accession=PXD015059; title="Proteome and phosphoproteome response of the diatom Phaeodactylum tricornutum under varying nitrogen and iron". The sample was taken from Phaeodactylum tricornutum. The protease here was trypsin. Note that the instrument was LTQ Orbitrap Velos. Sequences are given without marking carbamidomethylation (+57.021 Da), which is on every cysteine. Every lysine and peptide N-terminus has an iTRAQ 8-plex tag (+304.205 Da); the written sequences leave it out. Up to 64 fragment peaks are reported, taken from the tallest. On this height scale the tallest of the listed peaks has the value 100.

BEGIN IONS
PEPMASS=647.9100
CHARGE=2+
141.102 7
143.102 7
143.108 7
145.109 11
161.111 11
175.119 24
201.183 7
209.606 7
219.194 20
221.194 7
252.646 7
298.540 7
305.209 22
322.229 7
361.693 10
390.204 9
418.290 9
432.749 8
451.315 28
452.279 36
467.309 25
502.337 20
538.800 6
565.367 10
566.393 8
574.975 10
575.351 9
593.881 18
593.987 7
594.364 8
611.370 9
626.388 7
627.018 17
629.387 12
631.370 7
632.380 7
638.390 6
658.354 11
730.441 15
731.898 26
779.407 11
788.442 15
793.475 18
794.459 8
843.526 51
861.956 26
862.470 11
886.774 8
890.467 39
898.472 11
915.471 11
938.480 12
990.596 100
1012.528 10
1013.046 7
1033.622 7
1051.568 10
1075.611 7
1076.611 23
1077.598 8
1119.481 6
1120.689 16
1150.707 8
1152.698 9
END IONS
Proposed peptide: FIVETLIR, highly likely, 95%
Mods: only the fixed ones
Formula: C54[13C]7H103N14[15N]O15
Theoretical neutral mass: 1293.7963 Da
Mass error: +7.0 ppm
Protein: PDZ domain-containing protein (PTTT1_LOCUS6723, A0A8J9WZH8)
Protein positions: 320-327
Taxon: Phaeodactylum tricornutum
Marked peaks:
- y1, 175.119
- y4, 502.337
- y5, 631.370
- y6, 730.441
- y7, 843.526
- b1, 452.279
- b2, 565.367
- b4, 793.475
- b7, 1120.689
- tag ion, 305.209